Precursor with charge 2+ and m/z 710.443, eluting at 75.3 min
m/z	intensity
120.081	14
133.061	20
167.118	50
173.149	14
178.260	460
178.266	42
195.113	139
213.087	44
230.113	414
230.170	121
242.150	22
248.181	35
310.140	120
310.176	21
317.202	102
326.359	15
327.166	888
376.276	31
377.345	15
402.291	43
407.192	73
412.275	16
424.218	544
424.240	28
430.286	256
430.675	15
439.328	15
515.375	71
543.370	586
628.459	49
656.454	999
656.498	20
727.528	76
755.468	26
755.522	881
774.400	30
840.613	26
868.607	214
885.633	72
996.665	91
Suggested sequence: [TMT6plex]-SLLLVLQPPPN (0.99)
Chemical formula: C64[13C]4H115N14[15N]O17; Monoisotopic mass: 1418.8700 Da; Intensity explained: 87%; Measured neutral mass: 1418.871 Da; Order taken from the database: none
Peak labels:
* 133.061 = y1
* 230.113 = y2
* 327.166 = y3
* 424.218 = y4
* 317.202 = b1
* 430.286 = b2
* 543.370 = b3
* 656.454 = b4
* 755.522 = b5
* 868.607 = b6
* 996.665 = b7
* 213.087 = y2-NH3
* 310.140 = y3-NH3
* 407.192 = y4-NH3
* 412.275 = b2-H2O
* 402.291 = a2
* 515.375 = a3
* 628.459 = a4
* 727.528 = a5
* 840.613 = a6
* 167.118 = internal PP-CO
* 195.113 = internal PP
* 242.150 = internal LQ
* 439.328 = internal LLLV
* 230.170 = cleaved tag

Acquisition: The sample analysed here came from Cricetulus griseus. Experimental condition: tmt channels: CHO-K1-IgG cells, CHL-YN-IgG cells, lung tissue (triplicates); fraction: 23. The protease here was trypsin. Instrument used: Orbitrap Fusion Lumos. Fragmentation used: HCD.